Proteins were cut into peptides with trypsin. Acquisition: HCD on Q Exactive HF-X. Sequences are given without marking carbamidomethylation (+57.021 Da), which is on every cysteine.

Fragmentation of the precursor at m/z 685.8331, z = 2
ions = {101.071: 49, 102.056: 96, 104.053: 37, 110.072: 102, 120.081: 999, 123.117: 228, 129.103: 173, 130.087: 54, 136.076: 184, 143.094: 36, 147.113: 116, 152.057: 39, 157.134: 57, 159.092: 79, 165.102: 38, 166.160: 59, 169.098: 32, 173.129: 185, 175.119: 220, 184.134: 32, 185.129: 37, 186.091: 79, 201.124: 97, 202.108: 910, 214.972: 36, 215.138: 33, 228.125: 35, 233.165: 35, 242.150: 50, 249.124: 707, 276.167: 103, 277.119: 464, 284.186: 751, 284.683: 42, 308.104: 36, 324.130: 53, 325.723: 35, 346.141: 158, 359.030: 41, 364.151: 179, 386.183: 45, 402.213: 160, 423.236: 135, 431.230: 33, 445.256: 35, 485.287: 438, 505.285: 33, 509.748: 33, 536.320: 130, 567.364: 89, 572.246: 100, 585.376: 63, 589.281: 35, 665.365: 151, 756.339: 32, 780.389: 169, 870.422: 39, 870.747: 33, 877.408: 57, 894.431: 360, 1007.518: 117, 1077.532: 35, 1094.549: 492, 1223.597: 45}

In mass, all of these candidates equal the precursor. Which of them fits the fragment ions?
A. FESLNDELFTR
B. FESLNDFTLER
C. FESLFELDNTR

FESLNDELFTR, candidate A.

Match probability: 0.99
Fragment ions:
imm(F)	120.081
a2	249.124
y9	1094.549
b2	277.119
y7	894.431
y1	175.119
int(SL-CO)	173.129
b3	364.151
y6	780.389
b3-H2O	346.141
y5	665.365
y3	423.236
y4	536.320
y8	1007.518
y2	276.167
int(SL)	201.124
imm(E)	102.056
y7-NH3	877.408
y10	1223.597
y9-NH3	1077.532